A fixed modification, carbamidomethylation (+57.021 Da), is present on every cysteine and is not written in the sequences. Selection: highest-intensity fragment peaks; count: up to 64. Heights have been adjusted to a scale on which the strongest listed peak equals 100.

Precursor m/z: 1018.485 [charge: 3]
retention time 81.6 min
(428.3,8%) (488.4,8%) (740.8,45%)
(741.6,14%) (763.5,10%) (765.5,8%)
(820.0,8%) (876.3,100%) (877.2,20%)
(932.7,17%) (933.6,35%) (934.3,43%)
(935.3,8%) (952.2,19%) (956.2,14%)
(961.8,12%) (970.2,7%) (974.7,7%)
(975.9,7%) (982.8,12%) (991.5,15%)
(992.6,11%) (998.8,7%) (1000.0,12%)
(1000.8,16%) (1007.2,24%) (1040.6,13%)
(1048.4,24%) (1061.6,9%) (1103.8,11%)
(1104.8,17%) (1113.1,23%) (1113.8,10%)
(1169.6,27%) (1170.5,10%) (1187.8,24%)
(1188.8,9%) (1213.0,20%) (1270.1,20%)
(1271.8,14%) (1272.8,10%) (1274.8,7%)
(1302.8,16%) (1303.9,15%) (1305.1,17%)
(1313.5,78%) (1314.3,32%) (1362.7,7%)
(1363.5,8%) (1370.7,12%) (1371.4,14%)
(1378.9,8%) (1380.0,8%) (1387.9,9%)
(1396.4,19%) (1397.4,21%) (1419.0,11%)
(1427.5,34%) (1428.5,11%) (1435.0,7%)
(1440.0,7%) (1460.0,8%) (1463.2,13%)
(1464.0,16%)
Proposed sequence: KALDSNSLENDDLSAPGREPGHFN(deam)PESR, probability 80%
Neutral mass: 3052.433 Da
Peak annotations: y4 = 488.4, y13^2+ = 740.8, y15^2+ = 820.0, y17^2+ = 934.3, y18^2+ = 991.5, y19^2+ = 1048.4, y20^2+ = 1113.1, y22^2+ = 1213.0, y23^2+ = 1270.1, y24^2+ = 1313.5, y25^2+ = 1371.4, y26^2+ = 1427.5, y27^2+ = 1463.2, b4 = 428.3, b12 = 1302.8, b19^2+ = 1007.2, b27^2+ = 1440.0, y16^2+ or y24^3+ = 876.3, y21^2+ or b11-H2O = 1169.6, b12 13C = 1303.9

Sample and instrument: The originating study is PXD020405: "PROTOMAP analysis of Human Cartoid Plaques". The sample was obtained from Homo sapiens. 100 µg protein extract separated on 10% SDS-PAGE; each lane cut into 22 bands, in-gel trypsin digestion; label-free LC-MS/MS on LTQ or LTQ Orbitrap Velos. Recorded for this sample: material: carotid atherosclerotic plaque tissue; clinical group: carotid atherosclerosis; method: SDS-PAGE in-gel tryptic digest, label-free LC-MS/MS; fraction: gel band 3. Proteins were subjected to digestion with trypsin. How were the ions fragmented? By CID. The fragment scans are low resolution (about ±0.5 m/z).